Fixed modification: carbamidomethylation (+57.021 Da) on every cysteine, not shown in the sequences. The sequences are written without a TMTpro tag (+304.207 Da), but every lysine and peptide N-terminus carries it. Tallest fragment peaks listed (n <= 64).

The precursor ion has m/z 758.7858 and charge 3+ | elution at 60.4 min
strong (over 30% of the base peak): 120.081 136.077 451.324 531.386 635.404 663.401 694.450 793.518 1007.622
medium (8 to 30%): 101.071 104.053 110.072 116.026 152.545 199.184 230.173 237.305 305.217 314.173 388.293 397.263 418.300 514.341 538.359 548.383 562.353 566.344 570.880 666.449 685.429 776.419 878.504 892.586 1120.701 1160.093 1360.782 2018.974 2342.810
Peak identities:
mz,ion
451.324,y1 +K
566.344,y2 +D
663.401,y3 +P
878.504,y5 +NT
418.300,b1 +I
531.386,b2 +L
694.450,b3 +Y
793.518,b4 +V
892.586,b5 +V
1007.622,b6 +D
1120.701,b7 +L
666.449,a3
314.173,int VVD
136.077,imm Y
305.217,intact tag
Plausible peptides:
#1 ILYVVDLYLNTPDK | 99%
PTMs: only the fixed ones
Elemental formula: C95[13C]14H174N18[15N]4O29
Calculated mass: 2273.3168 Da
Precursor mass error: +8.2 ppm
Bonds covered: 11 of 13
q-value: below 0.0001
Protein match: Ankyrin repeat and LEM domain-containing protein 2 (Ankle2, Q6P1H6)
Residues: 404-417

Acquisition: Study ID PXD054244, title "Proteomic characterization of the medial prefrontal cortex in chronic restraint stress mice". Taxonomy: Mus musculus. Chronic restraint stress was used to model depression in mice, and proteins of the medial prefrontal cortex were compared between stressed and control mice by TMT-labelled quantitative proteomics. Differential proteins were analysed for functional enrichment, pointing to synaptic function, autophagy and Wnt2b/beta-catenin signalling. Conditions of this sample: material: medial prefrontal cortex. The protease here was trypsin. Tandem mass spectra were obtained on Orbitrap Fusion Lumos.